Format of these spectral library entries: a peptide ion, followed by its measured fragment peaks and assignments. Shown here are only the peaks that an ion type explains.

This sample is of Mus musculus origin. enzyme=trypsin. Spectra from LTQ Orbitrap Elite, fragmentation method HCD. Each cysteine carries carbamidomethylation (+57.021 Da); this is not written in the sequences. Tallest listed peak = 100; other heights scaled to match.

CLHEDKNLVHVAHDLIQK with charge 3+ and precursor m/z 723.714
129.102 100 y1-H2O; 130.086 32 y1-NH3
147.113 46 y1; 246.128 94 a2
253.094 26 internal-HD; 257.161 43 y2-H2O
258.146 79 y2-NH3; 275.173 36 y2
324.130 23 internal-AHD; 411.184 48 b3
530.802 34 y9 2+; 623.809 29 b10 2+
632.680 52 y16 3+; 673.345 36 b11 2+
708.867 22 b12 2+; 718.044 35 precursor-NH3 3+
753.429 33 y6; 824.467 56 y7
834.908 72 b14 2+; 879.988 23 y15 2+
891.442 47 b15 2+; 923.523 46 y8
947.996 29 b16 2+; 948.504 57 y16 2+
1012.009 22 b17 2+; 1060.594 39 y9
1109.542 21 b9
Reliability: 99%